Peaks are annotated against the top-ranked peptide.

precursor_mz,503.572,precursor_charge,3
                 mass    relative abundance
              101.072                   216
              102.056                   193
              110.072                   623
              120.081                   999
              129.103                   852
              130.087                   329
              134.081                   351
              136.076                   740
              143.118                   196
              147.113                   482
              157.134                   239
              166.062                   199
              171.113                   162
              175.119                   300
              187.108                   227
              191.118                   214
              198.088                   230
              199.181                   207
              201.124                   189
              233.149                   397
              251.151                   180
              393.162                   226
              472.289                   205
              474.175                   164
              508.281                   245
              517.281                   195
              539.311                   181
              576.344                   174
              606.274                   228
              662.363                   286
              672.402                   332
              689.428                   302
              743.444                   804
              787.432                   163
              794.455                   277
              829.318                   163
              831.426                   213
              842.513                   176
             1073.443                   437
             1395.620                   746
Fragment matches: y1 = 147.113 | y6 = 829.318 | y8 = 1073.443 | y11 = 1395.620 | b2 = 251.151 | y1-H2O = 129.103 | y1-NH3 = 130.087 | Imm-E = 102.056 | Imm-H = 110.072 | Imm-F = 120.081
Interpretation: IHGKPFDFEC[Carbamidomethyl]MK [fairly high]
Chemical formula: C68H101N17O18S2 | Intensity explained: 38% | Cleavages seen: 5 of 11 | Protein match: Rab GDP dissociation inhibitor (Tb03.48K5.180, Q582R7) | Residues: 426-437 | Order not fixed by the main ion series: G3-K4, P5-F6, D7-M11

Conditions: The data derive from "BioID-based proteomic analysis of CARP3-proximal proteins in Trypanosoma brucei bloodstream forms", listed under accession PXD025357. Organism: Trypanosoma brucei. Experimental condition: material: cells; time: bloodstream form. Proteins were subjected to digestion with trypsin. Note that the instrument was Q Exactive. The peak lists were processed by MaxQuant, which moves fragments of known charge to their 1+ m/z.